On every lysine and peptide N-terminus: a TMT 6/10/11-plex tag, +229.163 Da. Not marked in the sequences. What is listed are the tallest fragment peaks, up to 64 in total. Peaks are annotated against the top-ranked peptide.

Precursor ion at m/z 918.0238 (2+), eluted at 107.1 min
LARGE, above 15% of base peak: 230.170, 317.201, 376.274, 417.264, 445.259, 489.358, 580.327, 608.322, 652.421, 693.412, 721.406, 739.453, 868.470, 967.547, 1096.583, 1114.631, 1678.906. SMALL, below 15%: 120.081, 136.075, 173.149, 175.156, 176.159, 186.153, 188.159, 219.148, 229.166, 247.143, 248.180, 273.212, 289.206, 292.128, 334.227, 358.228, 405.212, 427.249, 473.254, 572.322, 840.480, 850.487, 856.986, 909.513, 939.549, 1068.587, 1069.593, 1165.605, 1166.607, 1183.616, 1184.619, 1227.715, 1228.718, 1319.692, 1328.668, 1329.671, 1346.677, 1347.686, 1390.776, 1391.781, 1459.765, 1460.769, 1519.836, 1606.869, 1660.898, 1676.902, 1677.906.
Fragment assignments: 376.274 [y1 +K], 489.358 [y2 +L], 652.421 [y3 +Y], 739.453 [y4 +S], 1114.631 [y7 +FVE], 1227.715 [y8 +I], 1390.776 [y9 +Y], 317.201 [b1 +S], 445.259 [b2 +Q], 608.322 [b3 +Y], 721.406 [b4 +I], 868.470 [b5 +F], 967.547 [b6 +V], 1096.583 [b7 +E], 1183.616 [b8 +S], 1346.677 [b9 +Y], 1459.765 [b10 +L], 850.487 [y5-H2O], 427.249 [b2-H2O], 1165.605 [b8-H2O], 1328.668 [b9-H2O], 289.206 [a1], 417.264 [a2], 580.327 [a3], 693.412 [a4], 840.480 [a5], 939.549 [a6], 1068.587 [a7], 909.513 [precursor-NH3 2+], 219.148 [int. FV-CO], 247.143 [int. FV], 292.128 [int. QY], 405.212 [int. QYI], 120.081 [imm(F)], 136.075 [imm(Y)], 230.170 [intact tag], 1166.607 [b8-H2O iso1], 1184.619 [b8 iso1], 1228.718 [y8 iso1], 1329.671 [b9-H2O iso1], 1391.781 [y9 iso1], 1460.769 [b10 iso1]
Potential peptides: {"SQYIFVESYLK": "confident"}
Modifications: only the fixed ones
Share of listed intensity explained: 89%
Cleavages seen: 10 of 10
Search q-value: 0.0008
Source protein: UDP-glucuronosyltransferase (Ugt35C1, Q9VGT8)
Protein's organism: Drosophila melanogaster
Observed mass: 1834.033 Da

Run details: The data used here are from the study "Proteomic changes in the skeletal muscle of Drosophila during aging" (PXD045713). Origin (species): Drosophila melanogaster. Recorded for this sample: run type: fraction series; strain: w1118; material: thorax (skeletal muscle), male; mixed conditions: age 1 week and 8 weeks; fraction: 3. Proteolysis was carried out with trypsin. The instrument in this experiment was Orbitrap Fusion; ions were fragmented by HCD.